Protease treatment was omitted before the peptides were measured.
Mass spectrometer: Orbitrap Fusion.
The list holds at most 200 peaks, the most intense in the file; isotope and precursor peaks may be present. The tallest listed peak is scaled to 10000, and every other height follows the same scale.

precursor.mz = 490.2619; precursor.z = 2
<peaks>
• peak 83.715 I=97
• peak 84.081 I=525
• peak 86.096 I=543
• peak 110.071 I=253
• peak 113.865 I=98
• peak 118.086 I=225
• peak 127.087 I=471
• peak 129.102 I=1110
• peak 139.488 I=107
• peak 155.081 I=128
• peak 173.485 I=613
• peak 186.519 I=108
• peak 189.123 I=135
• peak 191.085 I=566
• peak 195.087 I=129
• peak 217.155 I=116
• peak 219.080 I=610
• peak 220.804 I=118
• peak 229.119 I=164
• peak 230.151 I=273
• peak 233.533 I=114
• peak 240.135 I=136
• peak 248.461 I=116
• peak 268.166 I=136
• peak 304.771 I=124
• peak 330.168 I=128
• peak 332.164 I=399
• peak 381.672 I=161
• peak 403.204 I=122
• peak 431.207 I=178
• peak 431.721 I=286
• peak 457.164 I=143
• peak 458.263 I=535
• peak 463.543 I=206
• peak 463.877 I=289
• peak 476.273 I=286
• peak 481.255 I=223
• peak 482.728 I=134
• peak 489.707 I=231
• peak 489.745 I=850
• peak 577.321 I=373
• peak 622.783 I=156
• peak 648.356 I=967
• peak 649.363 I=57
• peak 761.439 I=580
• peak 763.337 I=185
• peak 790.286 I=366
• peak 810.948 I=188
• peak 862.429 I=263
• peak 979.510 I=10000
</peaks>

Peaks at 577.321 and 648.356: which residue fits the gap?
The step is 71.035; alanine (A) has residue mass 71.037 and matches it.

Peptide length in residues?
Its length is 9 residues.

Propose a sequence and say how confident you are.
- M[Oxidation]ALATKTEV (0.99)

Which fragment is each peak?
mz,ion
118.086,y1
476.273,y4
577.321,y5
648.356,y6
761.439,y7
219.080,b2
332.164,b3
403.204,b4
862.429,b8
431.721,b8++
229.119,y2-H2O
330.168,y3-H2O
458.263,y4-H2O
155.081,b2-CH4SO
268.166,b3-CH4SO
191.085,a2
481.255,p-H2O++
979.510,p
84.081,imm K-NH3
86.096,imm L/I
649.363,y6 M+1